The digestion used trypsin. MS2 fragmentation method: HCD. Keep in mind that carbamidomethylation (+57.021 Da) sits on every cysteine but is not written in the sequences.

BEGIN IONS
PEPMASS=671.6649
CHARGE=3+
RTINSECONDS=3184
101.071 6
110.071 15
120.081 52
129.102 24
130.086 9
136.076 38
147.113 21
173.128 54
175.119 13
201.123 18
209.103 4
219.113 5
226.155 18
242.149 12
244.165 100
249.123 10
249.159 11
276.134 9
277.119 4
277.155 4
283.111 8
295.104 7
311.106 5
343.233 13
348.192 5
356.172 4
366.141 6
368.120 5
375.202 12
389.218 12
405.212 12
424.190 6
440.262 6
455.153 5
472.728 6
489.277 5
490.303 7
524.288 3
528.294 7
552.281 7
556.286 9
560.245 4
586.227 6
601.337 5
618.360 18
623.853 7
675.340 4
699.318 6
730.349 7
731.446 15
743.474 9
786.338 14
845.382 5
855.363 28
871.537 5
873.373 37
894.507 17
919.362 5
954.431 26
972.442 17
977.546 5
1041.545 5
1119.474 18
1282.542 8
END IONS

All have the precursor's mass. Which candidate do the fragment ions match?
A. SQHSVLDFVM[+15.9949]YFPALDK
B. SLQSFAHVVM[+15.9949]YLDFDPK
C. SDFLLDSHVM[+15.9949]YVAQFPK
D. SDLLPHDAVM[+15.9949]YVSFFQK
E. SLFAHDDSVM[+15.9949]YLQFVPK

E fits best.

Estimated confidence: 99%
Assigned peaks:
m/z 147.113: y1+
m/z 244.165: y2+
m/z 343.233: y3+
m/z 490.303: y4+
m/z 618.360: y5+
m/z 731.446: y6+
m/z 894.507: y7+
m/z 1041.545: y8+
m/z 201.123: b2+
m/z 348.192: b3+
m/z 556.286: b5+
m/z 786.338: b7+
m/z 873.373: b8+
m/z 972.442: b9+
m/z 1119.474: b10+
m/z 560.245: b10++
m/z 1282.542: b11+
m/z 129.102: y1-H2O+
m/z 130.086: y1-NH3+
m/z 226.155: y2-H2O+
m/z 601.337: y5-NH3+
m/z 977.546: y8-CH4SO+
m/z 855.363: b8-H2O+
m/z 954.431: b9-H2O+
m/z 173.128: a2+
m/z 528.294: a5+
m/z 845.382: a8+
m/z 209.103: int. AH
m/z 219.113: int. FA
m/z 242.149: int. LQ
m/z 249.159: int. YL-CO
m/z 276.134: int. QF
m/z 277.155: int. YL
m/z 283.111: int. M[+15.9949]Y-CO
m/z 311.106: int. M[+15.9949]Y
m/z 356.172: int. FAH
m/z 368.120: int. HDD
m/z 375.202: int. QFV
m/z 389.218: int. LQF
m/z 405.212: int. YLQ
m/z 424.190: int. M[+15.9949]YL
m/z 455.153: int. HDDS
m/z 552.281: int. YLQF
m/z 101.071: Q immonium
m/z 110.071: H immonium
m/z 120.081: F immonium
m/z 136.076: Y immonium